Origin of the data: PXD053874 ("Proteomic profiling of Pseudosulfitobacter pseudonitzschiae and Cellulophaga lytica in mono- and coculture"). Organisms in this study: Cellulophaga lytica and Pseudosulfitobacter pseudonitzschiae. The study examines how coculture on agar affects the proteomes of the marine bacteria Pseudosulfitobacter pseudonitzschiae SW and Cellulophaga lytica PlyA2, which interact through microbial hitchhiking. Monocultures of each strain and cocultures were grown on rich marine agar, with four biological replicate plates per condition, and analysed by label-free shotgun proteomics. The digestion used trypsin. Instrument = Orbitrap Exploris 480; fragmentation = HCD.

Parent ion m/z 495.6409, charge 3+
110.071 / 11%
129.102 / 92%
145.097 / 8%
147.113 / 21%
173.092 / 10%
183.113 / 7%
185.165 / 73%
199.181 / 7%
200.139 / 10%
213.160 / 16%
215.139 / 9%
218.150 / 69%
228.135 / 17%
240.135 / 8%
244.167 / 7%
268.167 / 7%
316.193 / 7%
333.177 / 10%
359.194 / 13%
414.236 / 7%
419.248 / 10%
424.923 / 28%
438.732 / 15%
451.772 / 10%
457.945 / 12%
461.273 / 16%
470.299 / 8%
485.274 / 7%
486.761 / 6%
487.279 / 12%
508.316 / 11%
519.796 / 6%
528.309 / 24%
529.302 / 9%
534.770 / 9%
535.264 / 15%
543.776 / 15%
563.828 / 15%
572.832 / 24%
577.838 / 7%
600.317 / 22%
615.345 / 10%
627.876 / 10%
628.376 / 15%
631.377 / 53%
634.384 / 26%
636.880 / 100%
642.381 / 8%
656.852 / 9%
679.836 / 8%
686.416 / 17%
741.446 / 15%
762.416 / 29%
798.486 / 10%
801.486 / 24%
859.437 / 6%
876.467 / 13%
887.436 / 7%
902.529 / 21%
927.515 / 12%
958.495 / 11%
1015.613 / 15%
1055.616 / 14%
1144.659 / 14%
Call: LVKELTGLGLKDAK - high, 99%
PTMs: none
Elemental formula: C67H121N17O20
Calculated monoisotopic mass: 1483.8974 Da
Intensity explained: 67%
Cleavages seen: 12 of 13
Protein: Large ribosomal subunit protein bL12 (rplL, F0RA31)
Taxon: Cellulophaga lytica
Neutral mass: 1483.901 Da
Peak annotations:
ion	m/z
y1	147.113
y2	218.150
y3	333.177
y4	461.273
y6	631.377
y6^2	316.193
y8	801.486
y9	902.529
y9^2	451.772
y10	1015.613
y10^2	508.316
y11	1144.659
y11^2	572.832
y12^2	636.880
y12^3	424.923
y13^2	686.416
y13^3	457.945
b2	213.160
b4	470.299
b7	741.446
b12^2	634.384
y1-18	129.102
y2-18	200.139
y11-18^2	563.828
y12-18^2	627.876
y12-17^2	628.376
a2	185.165
int LT	215.139
int GLG	228.135
int GLKD	414.236